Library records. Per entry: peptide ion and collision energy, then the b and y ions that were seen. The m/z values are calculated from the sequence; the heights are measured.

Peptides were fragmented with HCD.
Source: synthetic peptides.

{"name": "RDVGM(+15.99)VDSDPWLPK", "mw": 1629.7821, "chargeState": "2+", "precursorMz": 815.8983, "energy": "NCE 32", "m_z": [147.113, 244.166, 357.250, 496.211, 544.737, 575.261, 637.777, 640.382, 674.329, 789.356, 842.441, 991.415, 1088.468, 1274.547, 1387.631], "RelativeIntensity": [18, 100, 14, 6, 8, 6, 4, 34, 3, 9, 3, 69, 10, 18, 29], "assignment": ["y(1)", "y(2)", "y(3)", "b(9)++", "b(10)++", "b(5)", "b(11)++", "y(5)", "b(6)", "b(7)", "y(7)", "b(9)", "b(10)", "b(11)", "b(12)"]}

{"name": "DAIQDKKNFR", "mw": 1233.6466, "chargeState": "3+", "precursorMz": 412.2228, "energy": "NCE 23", "m_z": [187.071, 300.155, 346.714, 404.227, 436.230, 468.257, 524.799, 543.241, 560.317], "RelativeIntensity": [15, 2, 22, 7, 5, 39, 100, 2, 10], "assignment": ["b(2)", "b(3)", "y(5)++", "y(6)++", "y(3)", "y(7)++", "y(8)++", "b(5)", "y(9)++"]}

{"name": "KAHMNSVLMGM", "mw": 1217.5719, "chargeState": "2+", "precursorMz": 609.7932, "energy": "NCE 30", "m_z": [150.058, 200.139, 207.080, 335.160, 337.198, 338.120, 384.695, 441.237, 451.204, 468.239, 506.757, 535.268, 582.282, 669.314, 751.348, 768.382, 881.466, 1012.507, 1069.528], "RelativeIntensity": [50, 4, 84, 6, 10, 41, 32, 54, 6, 5, 18, 9, 5, 8, 8, 50, 100, 34, 14], "assignment": ["y(1)", "b(2)", "y(2)", "b(6)++", "b(3)", "y(3)", "b(7)++", "b(8)++", "y(4)", "b(4)", "b(9)++", "b(10)++", "b(5)", "b(6)", "y(7)", "b(7)", "b(8)", "b(9)", "b(10)"]}

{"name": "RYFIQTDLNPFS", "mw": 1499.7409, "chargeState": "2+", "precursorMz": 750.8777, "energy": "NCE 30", "m_z": [253.118, 320.172, 350.171, 462.732, 464.214, 467.240, 519.274, 576.296, 580.324, 624.822, 708.383, 809.430, 924.457, 1037.542, 1151.584], "RelativeIntensity": [10, 2, 53, 4, 5, 4, 3, 4, 11, 10, 12, 6, 31, 16, 100], "assignment": ["y(2)", "b(2)", "y(3)", "b(7)++", "y(4)", "b(3)", "b(8)++", "b(9)++", "b(4)", "b(10)++", "b(5)", "b(6)", "b(7)", "b(8)", "b(9)"]}

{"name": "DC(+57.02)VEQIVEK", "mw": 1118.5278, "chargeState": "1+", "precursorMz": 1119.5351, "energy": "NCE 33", "m_z": [147.113, 276.065, 276.155, 375.133, 375.224, 488.308, 504.176, 616.366, 632.234, 745.319, 1004.508], "RelativeIntensity": [12, 100, 18, 99, 39, 40, 90, 27, 90, 64, 10], "assignment": ["y(1)", "b(2)", "y(2)", "b(3)", "y(3)", "y(4)", "b(4)", "y(5)", "b(5)", "b(6)", "y(8)"]}

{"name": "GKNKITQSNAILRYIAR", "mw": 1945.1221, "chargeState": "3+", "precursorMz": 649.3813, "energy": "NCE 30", "m_z": [175.119, 186.124, 300.167, 428.262, 541.346, 588.846, 652.875, 703.399, 759.941, 823.989, 881.010], "RelativeIntensity": [9, 17, 11, 9, 9, 7, 15, 100, 87, 35, 30], "assignment": ["y(1)", "b(2)", "b(3)", "b(4)", "b(5)", "y(10)++", "y(11)++", "y(12)++", "y(13)++", "y(14)++", "y(15)++"]}

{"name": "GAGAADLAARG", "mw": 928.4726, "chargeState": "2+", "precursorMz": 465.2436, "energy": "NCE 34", "m_z": [129.066, 186.087, 232.140, 244.153, 257.124, 303.178, 328.162, 337.185, 374.215, 443.188, 487.299, 602.326, 673.363, 744.400, 801.421], "RelativeIntensity": [34, 53, 4, 2, 24, 19, 6, 2, 50, 2, 62, 78, 100, 14, 41], "assignment": ["b(2)", "b(3)", "y(2)", "y(5)++", "b(4)", "y(3)", "b(5)", "y(7)++", "y(4)", "b(6)", "y(5)", "y(6)", "y(7)", "y(8)", "y(9)"]}

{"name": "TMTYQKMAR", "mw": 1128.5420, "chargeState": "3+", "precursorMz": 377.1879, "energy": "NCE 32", "m_z": [175.119, 233.095, 246.156, 253.149, 317.179, 334.143, 377.197, 398.710, 449.234, 505.292, 514.754, 633.350, 796.413, 897.461], "RelativeIntensity": [52, 21, 31, 3, 4, 3, 87, 24, 25, 100, 4, 100, 28, 10], "assignment": ["y(1)", "b(2)", "y(2)", "y(4)++", "y(5)++", "b(3)", "y(3)", "y(6)++", "y(7)++", "y(4)", "y(8)++", "y(5)", "y(6)", "y(7)"]}

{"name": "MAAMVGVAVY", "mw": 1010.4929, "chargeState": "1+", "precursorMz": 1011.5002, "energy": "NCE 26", "m_z": [203.085, 274.122, 281.150, 352.187, 405.162, 451.255, 504.231, 508.277, 561.252, 607.345, 660.321, 731.358, 738.385, 809.423, 830.426], "RelativeIntensity": [1, 14, 3, 2, 20, 1, 26, 3, 51, 9, 55, 100, 3, 1, 33], "assignment": ["b(2)", "b(3)", "y(2)", "y(3)", "b(4)", "y(4)", "b(5)", "y(5)", "b(6)", "y(6)", "b(7)", "b(8)", "y(7)", "y(8)", "b(9)"]}

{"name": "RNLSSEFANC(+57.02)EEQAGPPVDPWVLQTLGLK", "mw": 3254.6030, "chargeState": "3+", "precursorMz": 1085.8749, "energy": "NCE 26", "m_z": [147.113, 260.197, 266.179, 317.218, 384.235, 430.302, 471.267, 531.350, 558.299, 577.850, 590.264, 654.786, 659.409, 687.342, 719.307, 733.424, 772.493, 781.951, 810.461, 818.855, 834.410, 847.365, 871.561, 905.448, 993.952, 1019.490, 1057.641, 1154.693, 1179.521, 1269.720, 1308.564, 1368.789, 1437.606, 1465.841, 1562.894, 1565.665, 1619.916, 1636.702, 1690.953, 1693.724], "RelativeIntensity": [5, 3, 2, 14, 4, 6, 6, 6, 3, 6, 2, 2, 7, 15, 8, 4, 19, 100, 12, 15, 17, 3, 8, 19, 7, 15, 3, 53, 6, 18, 8, 3, 6, 16, 24, 5, 14, 13, 4, 27], "assignment": ["y(1)", "y(2)", "y(5)++", "y(3)", "b(3)", "y(4)", "b(4)", "y(5)", "b(5)", "y(10)++", "b(10)++", "b(11)++", "y(6)", "b(6)", "b(12)++", "y(13)++", "y(7)", "y(14)++", "y(15)++", "b(14)++", "b(7)", "b(15)++", "y(8)", "b(8)", "b(18)++", "b(9)", "y(9)", "y(10)", "b(10)", "y(11)", "b(11)", "y(12)", "b(12)", "y(13)", "y(14)", "b(13)", "y(15)", "b(14)", "y(16)", "b(15)"]}

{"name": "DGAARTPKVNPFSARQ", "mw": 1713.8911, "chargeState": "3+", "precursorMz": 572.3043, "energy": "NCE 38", "m_z": [147.076, 173.056, 244.093, 286.643, 303.178, 315.130, 335.169, 353.188, 374.215, 399.217, 410.209, 448.751, 461.247, 471.231, 505.773, 572.279, 608.315, 705.368, 736.410, 771.929, 797.426, 800.439, 819.411, 896.495, 918.479, 1010.538], "RelativeIntensity": [7, 19, 13, 2, 3, 3, 2, 26, 7, 2, 2, 19, 45, 9, 7, 19, 36, 100, 3, 1, 23, 1, 26, 8, 5, 5], "assignment": ["y(1)", "b(2)", "b(3)", "b(6)++", "y(2)", "b(4)", "b(7)++", "y(6)++", "y(3)", "b(8)++", "y(7)++", "b(9)++", "y(4)", "b(5)", "b(10)++", "b(6)", "y(5)", "y(6)", "y(13)++", "y(14)++", "b(8)", "y(15)++", "y(7)", "b(9)", "y(8)", "b(10)"]}

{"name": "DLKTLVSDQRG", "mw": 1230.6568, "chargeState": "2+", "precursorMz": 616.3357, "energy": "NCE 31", "m_z": [229.118, 232.140, 357.213, 360.199, 458.261, 475.226, 502.280, 558.822, 562.258, 571.345, 661.326, 670.413, 774.410, 872.472, 875.458, 1003.553], "RelativeIntensity": [4, 2, 10, 53, 20, 7, 51, 19, 37, 12, 47, 8, 48, 10, 100, 10], "assignment": ["b(2)", "y(2)", "b(3)", "y(3)", "b(4)", "y(4)", "y(9)++", "y(10)++", "y(5)", "b(5)", "y(6)", "b(6)", "y(7)", "b(8)", "y(8)", "y(9)"]}

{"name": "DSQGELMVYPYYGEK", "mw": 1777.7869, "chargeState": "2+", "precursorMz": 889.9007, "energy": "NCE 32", "m_z": [147.113, 203.066, 276.155, 331.125, 333.177, 388.146, 496.240, 517.189, 630.273, 659.304, 756.356, 761.313, 860.382, 919.420, 1018.488, 1149.529, 1262.613, 1391.655, 1448.677], "RelativeIntensity": [6, 6, 2, 7, 19, 13, 28, 11, 7, 9, 100, 5, 3, 57, 23, 24, 16, 3, 8], "assignment": ["y(1)", "b(2)", "y(2)", "b(3)", "y(3)", "b(4)", "y(4)", "b(5)", "b(6)", "y(5)", "y(6)", "b(7)", "b(8)", "y(7)", "y(8)", "y(9)", "y(10)", "y(11)", "y(12)"]}